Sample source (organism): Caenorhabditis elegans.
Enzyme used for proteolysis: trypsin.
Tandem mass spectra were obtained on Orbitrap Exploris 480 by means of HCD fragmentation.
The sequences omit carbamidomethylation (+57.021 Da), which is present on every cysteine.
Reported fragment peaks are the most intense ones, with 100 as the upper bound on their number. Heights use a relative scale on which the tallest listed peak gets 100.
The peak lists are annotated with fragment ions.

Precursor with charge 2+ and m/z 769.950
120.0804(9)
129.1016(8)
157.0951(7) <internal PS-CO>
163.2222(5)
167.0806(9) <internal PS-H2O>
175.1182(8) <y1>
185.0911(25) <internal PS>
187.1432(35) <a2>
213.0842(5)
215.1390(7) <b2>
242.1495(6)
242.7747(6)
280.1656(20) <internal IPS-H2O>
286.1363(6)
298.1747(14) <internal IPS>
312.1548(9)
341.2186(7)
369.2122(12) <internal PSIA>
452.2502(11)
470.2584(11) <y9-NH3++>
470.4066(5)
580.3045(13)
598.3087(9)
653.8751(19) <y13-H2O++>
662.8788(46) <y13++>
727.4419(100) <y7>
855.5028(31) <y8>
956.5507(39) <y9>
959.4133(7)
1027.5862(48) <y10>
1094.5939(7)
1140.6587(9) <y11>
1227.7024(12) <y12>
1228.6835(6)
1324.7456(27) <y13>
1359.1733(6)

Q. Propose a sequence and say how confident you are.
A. TIPSIATQPAASLIR
Est. probability: 99%
Alternative assignments: -

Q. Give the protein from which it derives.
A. Serine/threonine-protein kinase plk-1 (plk-1, P34331), residues 253 to 267.